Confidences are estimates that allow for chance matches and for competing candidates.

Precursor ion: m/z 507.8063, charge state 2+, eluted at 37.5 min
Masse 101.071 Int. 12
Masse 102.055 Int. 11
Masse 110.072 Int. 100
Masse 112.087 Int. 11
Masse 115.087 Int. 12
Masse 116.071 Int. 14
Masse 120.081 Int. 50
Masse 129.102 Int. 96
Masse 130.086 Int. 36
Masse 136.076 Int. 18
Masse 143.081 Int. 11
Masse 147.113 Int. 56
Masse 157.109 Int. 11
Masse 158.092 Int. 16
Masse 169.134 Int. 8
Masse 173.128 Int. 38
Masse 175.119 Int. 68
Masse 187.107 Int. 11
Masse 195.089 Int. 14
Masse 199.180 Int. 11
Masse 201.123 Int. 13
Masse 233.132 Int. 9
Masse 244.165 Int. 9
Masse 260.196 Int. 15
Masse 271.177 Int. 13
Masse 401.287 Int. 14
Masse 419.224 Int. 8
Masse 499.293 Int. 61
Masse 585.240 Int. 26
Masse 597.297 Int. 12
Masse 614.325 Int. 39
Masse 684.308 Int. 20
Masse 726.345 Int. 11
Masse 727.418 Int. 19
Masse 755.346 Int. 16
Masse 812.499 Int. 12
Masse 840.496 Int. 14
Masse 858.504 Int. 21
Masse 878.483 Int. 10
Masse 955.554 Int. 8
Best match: RSQLEILR
Conf.: secure
Other contenders: none
Chemical formula: C43H79N15O13; Share of listed intensity explained: 33%; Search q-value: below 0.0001; Observed mass: 1013.598 Da
Annotated peaks: 175.119 y1; 499.293 parent-NH3++; 614.325 b5; 858.504 y7; 158.092 y1-NH3; 401.287 y3; 840.496 b7; 271.177 y2-NH3; 101.071 Imm-Q; 812.499 a7; 597.297 b5-NH3; 102.055 Imm-E; 157.109 y1-H2O; 112.087 Imm-R-NH3

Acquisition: Sample species: Drosophila melanogaster. Digestion enzyme: trypsin. Recorded with HCD fragmentation (instrument: Q Exactive).